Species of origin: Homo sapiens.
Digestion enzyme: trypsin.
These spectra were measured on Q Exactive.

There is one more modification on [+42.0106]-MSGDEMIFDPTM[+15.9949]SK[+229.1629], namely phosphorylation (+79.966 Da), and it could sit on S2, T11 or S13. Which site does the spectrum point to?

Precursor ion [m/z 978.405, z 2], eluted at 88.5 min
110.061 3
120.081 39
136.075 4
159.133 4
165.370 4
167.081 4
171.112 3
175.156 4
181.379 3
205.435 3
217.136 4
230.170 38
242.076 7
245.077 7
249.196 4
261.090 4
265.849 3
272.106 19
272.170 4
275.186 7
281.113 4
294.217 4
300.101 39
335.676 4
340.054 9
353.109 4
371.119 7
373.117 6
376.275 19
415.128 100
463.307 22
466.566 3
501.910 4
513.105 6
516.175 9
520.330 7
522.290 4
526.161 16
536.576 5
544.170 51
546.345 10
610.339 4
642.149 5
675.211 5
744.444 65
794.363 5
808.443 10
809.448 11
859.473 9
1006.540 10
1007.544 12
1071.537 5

Modification site S2, peptide [+42.0106]-MS[+79.9663]GDEMIFDPTM[+15.9949]SK[+229.1629]. On the basis of b4 at 513.105, b5 at 642.149 and y5 at 808.443, the site that fits is S2, not T11. On the basis of y2 at 463.307, b4 at 513.105 and y5 at 808.443, the site that fits is S2, not S13.

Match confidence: 99%
What each peak is: immonium F (120.081), whole tag (230.170), internal-DE (245.077), internal-EM (261.090), b3-H3PO4 (300.101), internal-S[+79.9663]GD (340.054), y1 (376.275), b4-H3PO4 (415.128), y2 (463.307), b4 (513.105), b5-H3PO4 (544.170), y3-CH4SO (546.345), y3 (610.339), b5 (642.149), b6-H3PO4 (675.211), y5-CH4SO (744.444), y5 (808.443), y6-CH4SO (859.473), y7-CH4SO (1006.540), y7-CH4SO 13C (1007.544)